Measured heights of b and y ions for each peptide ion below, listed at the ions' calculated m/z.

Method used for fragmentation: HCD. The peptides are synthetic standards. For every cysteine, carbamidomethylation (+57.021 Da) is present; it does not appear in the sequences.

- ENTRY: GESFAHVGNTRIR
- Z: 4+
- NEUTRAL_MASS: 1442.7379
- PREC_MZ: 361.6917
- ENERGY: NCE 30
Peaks
175.119 = 22.0 y1
187.071 = 18.0 b2
288.203 = 5.0 y2
318.186 = 68.0 y8^3
341.865 = 30.0 y9^3
358.712 = 49.0 y6^2
390.888 = 13.0 y10^3
408.246 = 100.0 y7^2
419.899 = 13.0 y11^3
476.775 = 69.0 y8^2
512.294 = 97.0 y9^2
545.352 = 1.0 y4
585.828 = 9.0 y10^2
659.395 = 4.0 y5
716.416 = 11.0 y6
815.485 = 7.0 y7
//

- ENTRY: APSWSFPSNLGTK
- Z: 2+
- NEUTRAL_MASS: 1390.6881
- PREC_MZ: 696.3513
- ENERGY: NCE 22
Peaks
147.113 = 5.0 y1
169.097 = 23.0 b2
248.160 = 3.0 y2
256.129 = 21.0 b3
305.182 = 10.0 y3
418.266 = 4.0 y4
442.208 = 28.0 b4
529.241 = 21.0 b5
532.309 = 2.0 y5
568.790 = 4.0 y10^2
612.306 = 11.0 y11^2
619.341 = 4.0 y6
660.833 = 63.0 y12^2
676.309 = 31.0 b6
716.394 = 100.0 y7
773.362 = 1.0 b7
863.462 = 40.0 y8
950.494 = 65.0 y9
974.437 = 1.0 b9
1087.521 = 2.0 b10
1136.573 = 16.0 y10
1223.605 = 25.0 y11
1245.590 = 1.0 b12
//

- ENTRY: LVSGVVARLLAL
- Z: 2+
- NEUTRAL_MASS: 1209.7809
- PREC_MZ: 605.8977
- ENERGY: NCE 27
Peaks
132.102 = 7.0 y1
203.139 = 15.0 y2
213.160 = 34.0 b2
300.192 = 5.0 b3
316.223 = 1.0 y3
357.213 = 10.0 b4
391.748 = 6.0 b8^2
448.290 = 6.0 b9^2
456.282 = 8.0 b5
499.821 = 2.0 y10^2
504.832 = 3.0 b10^2
540.350 = 4.0 b11^2
555.350 = 3.0 b6
585.408 = 4.0 y5
656.445 = 17.0 y6
755.514 = 35.0 y7
782.488 = 3.0 b8
854.582 = 6.0 y8
895.572 = 11.0 b9
911.604 = 14.0 y9
998.636 = 100.0 y10
1008.656 = 17.0 b10
1079.693 = 5.0 b11
1097.704 = 3.0 y11
//

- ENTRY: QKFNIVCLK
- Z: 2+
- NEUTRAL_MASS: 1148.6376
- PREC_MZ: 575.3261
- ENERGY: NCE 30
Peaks
147.113 = 31.0 y1
257.161 = 5.0 b2
260.197 = 16.0 y2
404.229 = 10.0 b3
420.228 = 52.0 y3
511.297 = 11.0 y8^2
519.296 = 62.0 y4
632.380 = 27.0 y5
746.423 = 41.0 y6
890.455 = 3.0 b7
893.491 = 100.0 y7
//

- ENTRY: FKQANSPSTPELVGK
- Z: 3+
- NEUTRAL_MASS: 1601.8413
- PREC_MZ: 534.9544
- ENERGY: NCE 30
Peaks
147.113 = 8.0 y1
204.134 = 22.0 y2
276.171 = 15.0 b2
295.158 = 3.0 b5^2
303.203 = 14.0 y3
321.695 = 61.0 y6^2
338.674 = 12.0 b6^2
372.219 = 6.0 y7^2
387.201 = 5.0 b7^2
404.229 = 6.0 b3
416.287 = 13.0 y4
430.717 = 2.0 b8^2
464.261 = 34.0 y9^2
475.266 = 5.0 b4
507.777 = 3.0 y10^2
545.329 = 9.0 y5
589.309 = 9.0 b5
642.382 = 100.0 y6
676.341 = 22.0 b6
728.394 = 2.0 y14^2
743.430 = 18.0 y7
773.394 = 1.0 b7
830.462 = 20.0 y8
860.426 = 4.0 b8
927.515 = 15.0 y9
961.474 = 4.0 b9
1014.547 = 1.0 y10
//

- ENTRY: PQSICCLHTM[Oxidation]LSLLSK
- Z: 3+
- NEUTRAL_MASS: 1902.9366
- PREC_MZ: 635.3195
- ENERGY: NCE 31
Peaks
147.113 = 51.0 y1
226.119 = 100.0 b2
234.145 = 66.0 y2
313.151 = 19.0 b3
347.229 = 19.0 y3
426.235 = 6.0 b4
498.723 = 7.0 b8^2
523.289 = 5.0 y9^2
547.345 = 6.0 y5
549.247 = 7.0 b9^2
622.765 = 6.0 b10^2
659.846 = 15.0 y11^2
679.307 = 13.0 b11^2
722.823 = 24.0 b12^2
739.862 = 41.0 y12^2
779.365 = 15.0 b13^2
796.404 = 30.0 y13^2
807.464 = 6.0 y7
839.920 = 96.0 y14^2
903.949 = 23.0 y15^2
908.512 = 25.0 y8
1045.571 = 15.0 y9
1158.655 = 4.0 y10
//

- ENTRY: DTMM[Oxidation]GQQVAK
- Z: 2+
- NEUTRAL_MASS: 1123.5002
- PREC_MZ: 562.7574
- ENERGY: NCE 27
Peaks
147.113 = 20.0 y1
217.082 = 30.0 b2
218.150 = 34.0 y2
317.218 = 14.0 y3
348.122 = 16.0 b3
389.200 = 12.0 y7^2
445.277 = 14.0 y4
454.720 = 93.0 y8^2
495.158 = 18.0 b4
505.244 = 10.0 y9^2
552.179 = 2.0 b5
573.336 = 7.0 y5
630.357 = 100.0 y6
680.238 = 4.0 b6
777.392 = 91.0 y7
808.296 = 6.0 b7
907.365 = 9.0 b8
908.433 = 43.0 y8
978.402 = 5.0 b9
//